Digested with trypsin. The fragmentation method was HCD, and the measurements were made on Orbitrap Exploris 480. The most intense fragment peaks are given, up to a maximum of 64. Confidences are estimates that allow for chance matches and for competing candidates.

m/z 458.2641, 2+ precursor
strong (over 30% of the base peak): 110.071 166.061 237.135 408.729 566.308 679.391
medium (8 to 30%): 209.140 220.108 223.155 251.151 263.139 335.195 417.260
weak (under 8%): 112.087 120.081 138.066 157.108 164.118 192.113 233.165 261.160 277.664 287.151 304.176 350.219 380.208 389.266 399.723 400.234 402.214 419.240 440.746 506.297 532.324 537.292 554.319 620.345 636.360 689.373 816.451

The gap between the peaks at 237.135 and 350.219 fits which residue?
Observed 113.084, residue mass 113.084, matched to leucine or isoleucine (L/I).

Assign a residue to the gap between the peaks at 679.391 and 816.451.
The difference is 137.060, which corresponds to histidine (H), residue mass 137.059.

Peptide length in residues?
Number of residues: 7.

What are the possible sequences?
VHLFRPF
Chance of being right: 99%
Also possible: n/a

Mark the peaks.
110.071 (H immonium); 112.087 (R-NH3 immonium); 120.081 (F immonium); 209.140 (a2); 223.155 (int(HL-CO)); 233.165 (int(LF-CO)); 237.135 (b2); 251.151 (int(HL)); 261.160 (int(LF)); 263.139 (y2); 304.176 (int(FR)); 350.219 (b3); 402.214 (y3-NH3); 408.729 (y6^2); 417.260 (int(LFR)); 419.240 (y3); 554.319 (int(HLFR)); 566.308 (y4); 636.360 (b5-NH3); 679.391 (y5); 816.451 (y6)

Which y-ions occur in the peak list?
y2, y3, y4, y5 and y6.